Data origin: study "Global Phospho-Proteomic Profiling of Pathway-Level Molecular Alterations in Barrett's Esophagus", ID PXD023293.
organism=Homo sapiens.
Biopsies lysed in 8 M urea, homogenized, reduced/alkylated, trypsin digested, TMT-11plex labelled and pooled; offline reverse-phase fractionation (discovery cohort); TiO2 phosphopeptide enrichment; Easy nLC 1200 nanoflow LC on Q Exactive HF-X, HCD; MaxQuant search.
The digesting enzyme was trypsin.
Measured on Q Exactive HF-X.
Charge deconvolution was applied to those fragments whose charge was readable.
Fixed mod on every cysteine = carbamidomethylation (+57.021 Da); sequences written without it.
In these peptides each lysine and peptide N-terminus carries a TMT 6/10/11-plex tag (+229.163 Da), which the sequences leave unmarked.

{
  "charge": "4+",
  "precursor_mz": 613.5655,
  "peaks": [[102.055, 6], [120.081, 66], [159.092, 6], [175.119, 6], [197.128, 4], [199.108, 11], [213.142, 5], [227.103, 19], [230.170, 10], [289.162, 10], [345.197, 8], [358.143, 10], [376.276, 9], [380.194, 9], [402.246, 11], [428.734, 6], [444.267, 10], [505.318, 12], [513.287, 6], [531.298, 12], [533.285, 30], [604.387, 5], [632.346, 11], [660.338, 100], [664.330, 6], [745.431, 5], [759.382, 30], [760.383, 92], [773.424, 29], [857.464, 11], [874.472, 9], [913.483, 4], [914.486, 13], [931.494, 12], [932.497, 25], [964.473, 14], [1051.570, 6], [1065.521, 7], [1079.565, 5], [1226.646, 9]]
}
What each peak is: y1 +K (376.276); y2 +E (505.318); y3 +V (604.387); imm E (102.055); imm W (159.092); cleaved tag (230.170)
Best candidate: MVSDINNAWGCLEQVEK
Probability: 60%
Precursor neutral mass: 2450.233 Da